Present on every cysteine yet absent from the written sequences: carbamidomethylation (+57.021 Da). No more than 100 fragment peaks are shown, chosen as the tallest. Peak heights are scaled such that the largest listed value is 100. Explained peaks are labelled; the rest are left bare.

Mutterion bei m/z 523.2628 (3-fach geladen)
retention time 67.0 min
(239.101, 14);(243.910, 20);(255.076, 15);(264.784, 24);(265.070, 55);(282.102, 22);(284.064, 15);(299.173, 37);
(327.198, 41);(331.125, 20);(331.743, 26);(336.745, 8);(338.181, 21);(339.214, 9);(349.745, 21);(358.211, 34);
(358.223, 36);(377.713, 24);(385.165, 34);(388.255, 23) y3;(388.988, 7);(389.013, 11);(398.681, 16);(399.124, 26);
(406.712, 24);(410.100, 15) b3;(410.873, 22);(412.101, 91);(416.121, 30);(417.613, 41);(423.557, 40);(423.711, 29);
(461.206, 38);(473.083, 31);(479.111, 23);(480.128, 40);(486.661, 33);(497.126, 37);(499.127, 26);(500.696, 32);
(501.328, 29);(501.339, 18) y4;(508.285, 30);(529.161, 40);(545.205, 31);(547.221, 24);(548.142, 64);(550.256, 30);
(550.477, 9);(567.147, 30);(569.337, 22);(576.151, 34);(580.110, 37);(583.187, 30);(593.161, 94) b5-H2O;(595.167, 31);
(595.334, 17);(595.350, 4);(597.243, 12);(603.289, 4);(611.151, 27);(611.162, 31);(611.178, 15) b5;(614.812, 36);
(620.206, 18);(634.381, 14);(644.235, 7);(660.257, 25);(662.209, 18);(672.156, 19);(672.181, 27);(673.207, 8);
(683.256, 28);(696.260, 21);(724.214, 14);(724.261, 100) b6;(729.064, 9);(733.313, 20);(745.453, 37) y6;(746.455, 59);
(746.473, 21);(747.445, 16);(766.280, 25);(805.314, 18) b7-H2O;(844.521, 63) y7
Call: M(ox)DM(ox)SNIVLMLIQK
Confidence: near certain, 99%
Not ruled out: none
Theoretical neutral mass: 1566.7820 Da
Mass error: -9.8 ppm
Explained intensity: 16%
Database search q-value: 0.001
Neutral mass: 1566.767 Da

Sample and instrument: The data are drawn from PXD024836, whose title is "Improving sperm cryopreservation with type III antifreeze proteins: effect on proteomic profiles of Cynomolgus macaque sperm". Conditions of this sample: organism: Macaca fascicularis; material: sperm. The protein sample was treated with trypsin for digestion. Instrument = timsTOF Pro.